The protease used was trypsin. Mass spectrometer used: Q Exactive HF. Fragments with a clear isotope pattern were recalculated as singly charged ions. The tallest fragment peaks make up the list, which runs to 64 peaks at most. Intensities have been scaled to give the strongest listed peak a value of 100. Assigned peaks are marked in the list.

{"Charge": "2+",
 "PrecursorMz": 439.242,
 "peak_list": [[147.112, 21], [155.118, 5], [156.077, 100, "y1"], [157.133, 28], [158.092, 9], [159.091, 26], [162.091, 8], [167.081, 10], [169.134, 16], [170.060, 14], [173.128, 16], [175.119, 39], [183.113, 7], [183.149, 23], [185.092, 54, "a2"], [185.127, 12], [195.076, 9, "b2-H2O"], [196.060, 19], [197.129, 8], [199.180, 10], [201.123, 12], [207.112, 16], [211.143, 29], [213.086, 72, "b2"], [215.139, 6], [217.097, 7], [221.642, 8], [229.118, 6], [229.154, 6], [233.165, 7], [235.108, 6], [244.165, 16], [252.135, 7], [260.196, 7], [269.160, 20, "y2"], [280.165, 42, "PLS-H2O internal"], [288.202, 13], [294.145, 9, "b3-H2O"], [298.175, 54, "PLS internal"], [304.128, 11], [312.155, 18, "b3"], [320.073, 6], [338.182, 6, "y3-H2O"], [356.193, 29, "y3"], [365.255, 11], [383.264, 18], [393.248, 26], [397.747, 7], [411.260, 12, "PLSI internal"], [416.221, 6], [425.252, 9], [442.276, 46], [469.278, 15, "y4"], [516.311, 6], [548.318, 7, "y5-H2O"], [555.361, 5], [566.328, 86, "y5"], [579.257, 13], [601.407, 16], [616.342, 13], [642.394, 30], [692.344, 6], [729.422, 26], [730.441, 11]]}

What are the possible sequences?
DPVPLSIH, probability 99%

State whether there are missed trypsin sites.
None present.

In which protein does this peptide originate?
Exosome complex component RRP45 (EXOSC9, Q06265), residues 181 to 188.

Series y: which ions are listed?
y1, y2, y3, y4 and y5.

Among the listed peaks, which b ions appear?
b2 and b3.